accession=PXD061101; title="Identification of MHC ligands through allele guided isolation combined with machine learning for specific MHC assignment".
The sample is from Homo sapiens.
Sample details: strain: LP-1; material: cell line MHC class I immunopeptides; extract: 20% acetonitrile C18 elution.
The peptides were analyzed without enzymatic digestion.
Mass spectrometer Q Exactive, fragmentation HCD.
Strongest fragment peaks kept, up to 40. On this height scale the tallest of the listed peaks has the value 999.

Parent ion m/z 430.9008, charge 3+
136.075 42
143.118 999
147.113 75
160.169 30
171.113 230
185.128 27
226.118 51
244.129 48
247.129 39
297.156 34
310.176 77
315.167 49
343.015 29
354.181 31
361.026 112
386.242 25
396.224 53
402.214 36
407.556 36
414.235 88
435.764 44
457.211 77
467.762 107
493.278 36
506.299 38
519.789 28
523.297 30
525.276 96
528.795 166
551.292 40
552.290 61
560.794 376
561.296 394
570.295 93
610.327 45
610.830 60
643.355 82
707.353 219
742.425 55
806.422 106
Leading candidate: AVADKVHLM(ox)YK 0.99
Modifications: oxidation on M9 | Theoretical neutral mass: 1289.6802 Da | Precursor mass error: +0.3 ppm | Explained intensity: 85% | From protein: E3 ubiquitin/ISG15 ligase TRIM25 (TRIM25, Q14258) | Protein positions: 592-602
Explained peaks:
136.075 42 Y immonium
143.118 999 a2
147.113 75 y1
160.169 30 ?
171.113 230 b2
185.128 27 ?
226.118 51 ?
244.129 48 int DK
247.129 39 ?
297.156 34 ?
310.176 77 y2
315.167 49 int ADK
343.015 29 ?
354.181 31 y5(2+)
361.026 112 ?
386.242 25 ?
396.224 53 ?
402.214 36 ?
407.556 36 ?
414.235 88 int VADK
435.764 44 y7-64(2+)
457.211 77 y3
467.762 107 y7(2+)
493.278 36 y8-64(2+)
506.299 38 y4-64
519.789 28 ?
523.297 30 ?
525.276 96 y8(2+)
528.795 166 y9-64(2+)
551.292 40 ?
552.290 61 ?
560.794 376 y9(2+)
561.296 394 y9(2+)+i
570.295 93 y4
610.327 45 y10(2+)
610.830 60 y10(2+)+i
643.355 82 y5-64
707.353 219 y5
742.425 55 y6-64
806.422 106 y6